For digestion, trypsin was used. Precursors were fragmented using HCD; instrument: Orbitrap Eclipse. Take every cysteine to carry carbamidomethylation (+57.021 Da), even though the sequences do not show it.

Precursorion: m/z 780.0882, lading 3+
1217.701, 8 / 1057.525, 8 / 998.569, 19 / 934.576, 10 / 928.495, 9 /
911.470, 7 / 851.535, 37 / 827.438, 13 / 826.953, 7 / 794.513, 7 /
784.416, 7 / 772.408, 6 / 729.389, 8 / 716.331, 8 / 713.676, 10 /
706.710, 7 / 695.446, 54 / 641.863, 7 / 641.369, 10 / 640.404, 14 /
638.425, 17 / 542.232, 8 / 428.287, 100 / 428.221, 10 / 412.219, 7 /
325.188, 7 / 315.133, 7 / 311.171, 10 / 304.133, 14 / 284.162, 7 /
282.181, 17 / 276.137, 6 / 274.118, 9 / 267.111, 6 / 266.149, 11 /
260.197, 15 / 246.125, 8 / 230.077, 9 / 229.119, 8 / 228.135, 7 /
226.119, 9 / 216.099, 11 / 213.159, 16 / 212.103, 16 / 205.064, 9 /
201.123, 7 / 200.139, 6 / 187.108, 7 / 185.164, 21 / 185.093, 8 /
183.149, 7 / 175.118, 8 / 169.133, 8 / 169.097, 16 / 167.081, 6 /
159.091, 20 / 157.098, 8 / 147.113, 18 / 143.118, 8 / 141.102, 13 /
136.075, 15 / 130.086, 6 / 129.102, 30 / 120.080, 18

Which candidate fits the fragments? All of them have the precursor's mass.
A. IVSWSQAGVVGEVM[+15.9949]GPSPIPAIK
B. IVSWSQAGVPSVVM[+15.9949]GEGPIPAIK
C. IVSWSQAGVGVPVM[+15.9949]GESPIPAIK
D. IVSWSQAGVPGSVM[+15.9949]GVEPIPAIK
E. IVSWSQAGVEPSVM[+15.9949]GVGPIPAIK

E

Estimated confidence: confident
What each peak is: 147.113 [y1 +K] | 260.197 [y2 +I] | 428.287 [y4 +PA] | 638.425 [y6 +PI] | 695.446 [y7 +G] | 794.513 [y8 +V] | 851.535 [y9 +G] | 998.569 [y10 +M[+15.9949]] | 641.369 [y13++ +PSV] | 213.159 [b2 +IV] | 772.408 [b7] | 928.495 [b9 +GV] | 1057.525 [b10 +E] | 129.102 [y1-H2O] | 130.086 [y1-NH3] | 934.576 [y10-CH4SO] | 282.181 [b3-H2O] | 911.470 [b9-NH3] | 185.164 [a2] | 141.102 [int PA-CO] | 157.098 [int GV] | 167.081 [int PS-H2O] | 169.097 [int PA] | 185.093 [int PS] | 187.108 [int VS] | 201.123 [int VE-CO] | 205.064 [int M[+15.9949]G] | 216.099 [int SQ] | 228.135 [int AGV] | 229.119 [int VE] | 246.125 [int SW-CO] | 266.149 [int PSV-H2O] | 274.118 [int SW] | 284.162 [int PSV] | 304.133 [int VM[+15.9949]G] | 311.171 [int GVGP] | 159.091 [immonium W]